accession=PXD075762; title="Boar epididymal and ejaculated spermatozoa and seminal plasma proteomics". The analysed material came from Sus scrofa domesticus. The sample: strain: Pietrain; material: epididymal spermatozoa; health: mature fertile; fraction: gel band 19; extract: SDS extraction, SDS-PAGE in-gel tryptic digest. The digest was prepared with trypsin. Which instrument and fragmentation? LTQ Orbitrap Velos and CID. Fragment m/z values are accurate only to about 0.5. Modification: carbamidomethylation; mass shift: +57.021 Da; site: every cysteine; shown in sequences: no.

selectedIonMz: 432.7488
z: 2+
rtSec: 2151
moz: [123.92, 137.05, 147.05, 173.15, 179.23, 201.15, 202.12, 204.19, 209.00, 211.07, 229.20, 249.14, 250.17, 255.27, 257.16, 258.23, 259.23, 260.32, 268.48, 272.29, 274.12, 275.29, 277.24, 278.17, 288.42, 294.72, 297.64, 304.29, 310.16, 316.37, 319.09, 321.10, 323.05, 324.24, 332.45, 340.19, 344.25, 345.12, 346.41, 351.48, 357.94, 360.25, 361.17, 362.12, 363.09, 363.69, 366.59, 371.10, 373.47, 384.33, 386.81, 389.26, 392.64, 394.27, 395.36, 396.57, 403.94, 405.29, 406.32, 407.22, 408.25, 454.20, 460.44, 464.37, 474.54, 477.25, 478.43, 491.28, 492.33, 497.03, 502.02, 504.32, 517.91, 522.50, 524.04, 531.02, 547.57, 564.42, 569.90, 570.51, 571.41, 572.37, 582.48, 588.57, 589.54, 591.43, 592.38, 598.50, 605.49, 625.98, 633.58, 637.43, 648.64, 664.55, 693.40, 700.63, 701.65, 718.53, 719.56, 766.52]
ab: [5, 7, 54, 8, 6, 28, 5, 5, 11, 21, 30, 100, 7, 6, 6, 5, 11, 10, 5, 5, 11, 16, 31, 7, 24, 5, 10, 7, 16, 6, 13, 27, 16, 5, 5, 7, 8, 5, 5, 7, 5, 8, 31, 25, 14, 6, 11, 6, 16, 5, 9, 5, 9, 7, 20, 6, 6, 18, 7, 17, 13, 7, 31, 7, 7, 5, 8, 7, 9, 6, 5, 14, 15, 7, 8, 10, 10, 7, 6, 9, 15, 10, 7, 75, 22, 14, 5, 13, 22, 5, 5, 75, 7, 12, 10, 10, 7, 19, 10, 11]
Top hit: M[Dioxidation]LQSLIK (0.70); or M[Oxidation]EKLSIK (0.10)
Peak annotations for the leading candidate: [(147.05, "y1+"), (249.14, "a2+"), (259.23, "b2-H2O+"), (260.32, "y2+"), (277.24, "b2+"), (373.47, "y3+"), (405.29, "b3+"), (406.32, "b3+ M+1"), (460.44, "y4+"), (464.37, "a4+"), (492.33, "b4+"), (570.51, "y5-H2O+"), (588.57, "y5+"), (589.54, "y5+ M+1"), (605.49, "b5+"), (718.53, "b6+"), (719.56, "b6+ M+1")]